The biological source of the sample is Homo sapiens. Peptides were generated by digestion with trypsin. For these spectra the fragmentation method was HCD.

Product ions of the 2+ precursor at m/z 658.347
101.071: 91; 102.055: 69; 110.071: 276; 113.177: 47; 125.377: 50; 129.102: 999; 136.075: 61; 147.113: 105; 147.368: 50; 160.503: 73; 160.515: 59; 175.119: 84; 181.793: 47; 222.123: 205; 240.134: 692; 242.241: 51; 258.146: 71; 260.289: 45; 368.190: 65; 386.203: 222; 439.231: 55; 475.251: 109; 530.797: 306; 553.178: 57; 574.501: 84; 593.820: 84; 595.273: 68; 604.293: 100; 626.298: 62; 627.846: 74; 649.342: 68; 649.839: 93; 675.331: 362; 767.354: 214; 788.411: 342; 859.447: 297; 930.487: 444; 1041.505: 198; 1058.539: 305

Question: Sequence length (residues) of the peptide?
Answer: 12 amino acid residues.

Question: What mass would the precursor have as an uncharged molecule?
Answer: First m/z − 1.00728, then × 2: 1314.679 Da.

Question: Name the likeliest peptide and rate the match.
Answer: EKQAALAEAQEK - secure

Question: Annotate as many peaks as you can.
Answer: 101.071 imm(Q), 102.055 a1+, 129.102 y1-H2O+, 147.113 y1+, 240.134 b2-H2O+, 258.146 b2+, 368.190 b3-H2O+, 386.203 b3+, 439.231 b4-H2O+, 475.251 y4+, 593.820 y11++, 604.293 y5+, 649.342 p-H2O++, 649.839 p-NH3++, 675.331 y6+, 788.411 y7+, 859.447 y8+, 930.487 y9+, 1041.505 y10-NH3+, 1058.539 y10+

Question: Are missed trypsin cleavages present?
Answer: 1 missed: after K2.